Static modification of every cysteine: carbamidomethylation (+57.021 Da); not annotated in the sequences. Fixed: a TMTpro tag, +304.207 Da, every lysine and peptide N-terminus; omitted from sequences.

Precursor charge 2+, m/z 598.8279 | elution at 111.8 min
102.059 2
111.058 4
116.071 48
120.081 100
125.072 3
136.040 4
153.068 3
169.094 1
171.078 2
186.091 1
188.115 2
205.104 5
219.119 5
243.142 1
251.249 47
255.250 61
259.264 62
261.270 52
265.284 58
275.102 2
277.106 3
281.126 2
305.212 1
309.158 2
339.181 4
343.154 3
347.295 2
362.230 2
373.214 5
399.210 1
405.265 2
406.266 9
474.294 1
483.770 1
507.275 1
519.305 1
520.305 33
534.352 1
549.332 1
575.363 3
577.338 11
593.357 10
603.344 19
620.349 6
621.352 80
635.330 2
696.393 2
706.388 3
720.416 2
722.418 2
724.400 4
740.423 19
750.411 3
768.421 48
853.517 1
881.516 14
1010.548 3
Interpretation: TNTFLEAP, probability 0.99
Theoretical neutral mass: 1195.6409 Da | Measured neutral mass: 1195.641 Da
Peak assignments:
102.059 2 unassigned
111.058 4 unassigned
116.071 48 y1
120.081 100 F immonium
125.072 3 unassigned
136.040 4 unassigned
153.068 3 unassigned
169.094 1 unassigned
171.078 2 unassigned
186.091 1 unassigned
188.115 2 unassigned
205.104 5 unassigned
219.119 5 unassigned
243.142 1 unassigned
251.249 47 unassigned
255.250 61 unassigned
259.264 62 unassigned
261.270 52 unassigned
265.284 58 unassigned
275.102 2 unassigned
277.106 3 unassigned
281.126 2 unassigned
305.212 1 whole tag
309.158 2 unassigned
339.181 4 unassigned
343.154 3 unassigned
347.295 2 unassigned
362.230 2 unassigned
373.214 5 unassigned
399.210 1 unassigned
405.265 2 unassigned
406.266 9 b1
474.294 1 unassigned
483.770 1 unassigned
507.275 1 unassigned
519.305 1 unassigned
520.305 33 b2
534.352 1 unassigned
549.332 1 unassigned
575.363 3 unassigned
577.338 11 unassigned
593.357 10 a3
603.344 19 b3-18
620.349 6 unassigned
621.352 80 b3
635.330 2 unassigned
696.393 2 unassigned
706.388 3 unassigned
720.416 2 unassigned
722.418 2 unassigned
724.400 4 unassigned
740.423 19 a4
750.411 3 b4-18
768.421 48 b4
853.517 1 unassigned
881.516 14 unassigned
1010.548 3 b6

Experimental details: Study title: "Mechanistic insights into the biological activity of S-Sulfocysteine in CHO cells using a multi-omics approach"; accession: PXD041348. Material from Cricetulus griseus was analysed. The sample: run type: fraction series; strain: CHO-K1 GS; material: cells; extract: tryptic peptides, high pH reversed-phase fraction; fraction: fraction 2. Enzyme: trypsin. Data were collected on timsTOF Pro.